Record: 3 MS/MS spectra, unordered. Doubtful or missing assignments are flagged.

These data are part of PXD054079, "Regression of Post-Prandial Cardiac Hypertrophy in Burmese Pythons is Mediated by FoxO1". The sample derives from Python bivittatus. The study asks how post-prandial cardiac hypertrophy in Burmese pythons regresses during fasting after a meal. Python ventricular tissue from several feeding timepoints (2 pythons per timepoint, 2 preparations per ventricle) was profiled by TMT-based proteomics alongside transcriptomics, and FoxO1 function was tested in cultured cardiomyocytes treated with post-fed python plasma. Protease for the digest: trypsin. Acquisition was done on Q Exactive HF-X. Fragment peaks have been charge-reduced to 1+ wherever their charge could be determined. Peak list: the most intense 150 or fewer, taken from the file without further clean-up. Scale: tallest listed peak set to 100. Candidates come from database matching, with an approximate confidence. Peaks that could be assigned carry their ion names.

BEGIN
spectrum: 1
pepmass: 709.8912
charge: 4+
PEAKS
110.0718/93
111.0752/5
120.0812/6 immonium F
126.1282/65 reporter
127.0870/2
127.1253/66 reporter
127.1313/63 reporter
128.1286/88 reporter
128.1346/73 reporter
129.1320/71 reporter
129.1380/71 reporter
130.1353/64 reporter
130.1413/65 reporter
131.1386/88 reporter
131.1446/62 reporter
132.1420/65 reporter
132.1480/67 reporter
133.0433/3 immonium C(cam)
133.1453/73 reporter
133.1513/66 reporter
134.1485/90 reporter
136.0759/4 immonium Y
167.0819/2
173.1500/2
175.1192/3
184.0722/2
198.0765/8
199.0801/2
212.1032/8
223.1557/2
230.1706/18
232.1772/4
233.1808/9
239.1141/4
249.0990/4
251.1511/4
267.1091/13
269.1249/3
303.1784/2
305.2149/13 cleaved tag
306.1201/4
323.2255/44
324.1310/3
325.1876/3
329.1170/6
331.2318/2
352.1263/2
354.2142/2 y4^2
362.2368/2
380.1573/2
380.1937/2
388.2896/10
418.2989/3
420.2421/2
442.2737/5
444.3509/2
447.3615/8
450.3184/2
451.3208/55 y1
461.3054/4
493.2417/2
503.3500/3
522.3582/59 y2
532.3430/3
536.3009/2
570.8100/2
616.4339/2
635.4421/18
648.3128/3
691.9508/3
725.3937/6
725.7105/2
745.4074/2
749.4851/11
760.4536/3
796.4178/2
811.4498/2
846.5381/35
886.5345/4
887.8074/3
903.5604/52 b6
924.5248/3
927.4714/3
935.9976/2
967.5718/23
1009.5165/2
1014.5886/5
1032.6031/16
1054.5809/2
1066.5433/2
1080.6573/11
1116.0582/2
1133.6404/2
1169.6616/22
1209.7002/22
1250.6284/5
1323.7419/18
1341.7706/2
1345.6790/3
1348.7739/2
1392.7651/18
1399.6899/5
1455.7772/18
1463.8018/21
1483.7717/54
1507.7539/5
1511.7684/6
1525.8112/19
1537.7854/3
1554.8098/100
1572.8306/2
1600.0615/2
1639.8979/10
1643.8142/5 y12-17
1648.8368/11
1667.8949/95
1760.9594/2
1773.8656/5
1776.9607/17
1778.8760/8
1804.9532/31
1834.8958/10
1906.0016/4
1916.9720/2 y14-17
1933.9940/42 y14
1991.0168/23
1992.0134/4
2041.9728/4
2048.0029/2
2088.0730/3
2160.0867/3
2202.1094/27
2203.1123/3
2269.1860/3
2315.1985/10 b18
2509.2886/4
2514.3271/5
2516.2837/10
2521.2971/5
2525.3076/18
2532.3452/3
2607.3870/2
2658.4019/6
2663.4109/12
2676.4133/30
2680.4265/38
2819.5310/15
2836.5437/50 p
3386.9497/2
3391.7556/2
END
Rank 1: (tmtpro)-STPSLLC(cam)LSSVYQLFENAAK(tmtpro) (toss-up)

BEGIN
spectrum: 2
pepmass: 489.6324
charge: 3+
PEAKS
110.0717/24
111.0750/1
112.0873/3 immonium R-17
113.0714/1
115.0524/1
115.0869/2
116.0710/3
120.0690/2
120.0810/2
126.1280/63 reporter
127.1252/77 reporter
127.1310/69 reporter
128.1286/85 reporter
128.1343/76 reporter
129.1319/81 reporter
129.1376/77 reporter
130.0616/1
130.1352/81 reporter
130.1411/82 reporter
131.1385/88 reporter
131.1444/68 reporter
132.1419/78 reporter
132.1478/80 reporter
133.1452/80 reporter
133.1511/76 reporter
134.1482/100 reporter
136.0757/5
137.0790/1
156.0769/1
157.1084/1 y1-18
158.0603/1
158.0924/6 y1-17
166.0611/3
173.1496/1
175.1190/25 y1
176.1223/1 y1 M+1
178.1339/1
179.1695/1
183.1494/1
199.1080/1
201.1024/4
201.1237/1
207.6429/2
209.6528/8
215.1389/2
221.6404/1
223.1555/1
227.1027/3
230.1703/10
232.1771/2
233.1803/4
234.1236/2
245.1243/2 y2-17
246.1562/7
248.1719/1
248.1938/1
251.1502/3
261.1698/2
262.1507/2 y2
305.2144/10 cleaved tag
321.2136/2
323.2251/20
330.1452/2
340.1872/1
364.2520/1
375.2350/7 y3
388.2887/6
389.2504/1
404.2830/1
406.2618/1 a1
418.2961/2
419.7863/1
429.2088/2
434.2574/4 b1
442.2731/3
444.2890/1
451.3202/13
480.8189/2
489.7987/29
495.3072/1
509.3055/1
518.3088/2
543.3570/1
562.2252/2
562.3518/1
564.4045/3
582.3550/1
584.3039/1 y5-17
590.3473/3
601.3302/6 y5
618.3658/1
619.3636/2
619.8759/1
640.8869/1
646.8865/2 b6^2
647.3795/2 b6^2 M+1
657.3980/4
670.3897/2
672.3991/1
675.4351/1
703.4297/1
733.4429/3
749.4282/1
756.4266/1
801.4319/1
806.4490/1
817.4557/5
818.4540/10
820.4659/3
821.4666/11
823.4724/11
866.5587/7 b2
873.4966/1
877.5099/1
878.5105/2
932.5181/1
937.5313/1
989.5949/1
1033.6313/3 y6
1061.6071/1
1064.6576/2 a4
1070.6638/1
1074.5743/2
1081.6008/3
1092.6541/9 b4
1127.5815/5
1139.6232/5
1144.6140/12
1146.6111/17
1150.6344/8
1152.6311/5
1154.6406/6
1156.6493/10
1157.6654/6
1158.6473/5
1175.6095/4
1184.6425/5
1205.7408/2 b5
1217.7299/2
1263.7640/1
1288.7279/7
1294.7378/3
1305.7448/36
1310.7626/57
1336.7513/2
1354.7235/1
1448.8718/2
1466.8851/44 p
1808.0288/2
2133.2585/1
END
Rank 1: (tmtpro)-EK(tmtpro)PELSR (very likely)
Formula: C52[13C]14H113N13[15N]4O19 | Theoretical neutral mass: 1465.8750 Da | Mass error: +0.3 ppm | Protein: Antithrombin-III (SERPINC1, A0A9F2KUX5) | Residues: 194-200

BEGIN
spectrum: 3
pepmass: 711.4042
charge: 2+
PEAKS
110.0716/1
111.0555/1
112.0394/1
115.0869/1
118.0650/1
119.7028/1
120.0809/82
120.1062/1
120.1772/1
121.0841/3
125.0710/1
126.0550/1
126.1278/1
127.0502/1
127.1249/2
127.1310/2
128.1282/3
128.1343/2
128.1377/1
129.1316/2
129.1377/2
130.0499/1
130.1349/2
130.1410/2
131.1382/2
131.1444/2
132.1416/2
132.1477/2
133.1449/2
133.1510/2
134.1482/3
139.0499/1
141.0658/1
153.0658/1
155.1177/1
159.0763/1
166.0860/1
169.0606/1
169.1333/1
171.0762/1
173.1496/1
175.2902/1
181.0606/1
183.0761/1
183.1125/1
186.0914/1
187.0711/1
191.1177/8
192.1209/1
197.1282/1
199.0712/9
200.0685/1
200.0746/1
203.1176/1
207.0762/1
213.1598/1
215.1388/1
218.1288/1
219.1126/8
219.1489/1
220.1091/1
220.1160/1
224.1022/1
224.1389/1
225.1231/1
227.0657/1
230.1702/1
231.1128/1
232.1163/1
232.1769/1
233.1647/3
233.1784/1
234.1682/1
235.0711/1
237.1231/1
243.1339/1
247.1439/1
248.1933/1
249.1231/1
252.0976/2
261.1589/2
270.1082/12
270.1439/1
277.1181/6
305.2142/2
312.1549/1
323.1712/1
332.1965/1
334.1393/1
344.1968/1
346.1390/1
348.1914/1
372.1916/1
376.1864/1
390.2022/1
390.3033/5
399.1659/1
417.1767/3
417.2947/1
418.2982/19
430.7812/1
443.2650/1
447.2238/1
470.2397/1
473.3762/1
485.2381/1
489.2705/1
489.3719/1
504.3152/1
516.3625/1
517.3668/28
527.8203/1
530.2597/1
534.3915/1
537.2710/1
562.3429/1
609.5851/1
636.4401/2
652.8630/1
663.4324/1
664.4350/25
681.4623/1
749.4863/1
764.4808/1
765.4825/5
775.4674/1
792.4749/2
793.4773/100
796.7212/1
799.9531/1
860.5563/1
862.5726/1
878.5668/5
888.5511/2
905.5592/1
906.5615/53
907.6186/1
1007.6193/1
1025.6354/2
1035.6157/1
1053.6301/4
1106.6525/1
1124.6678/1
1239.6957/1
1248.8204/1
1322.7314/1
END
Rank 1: unidentified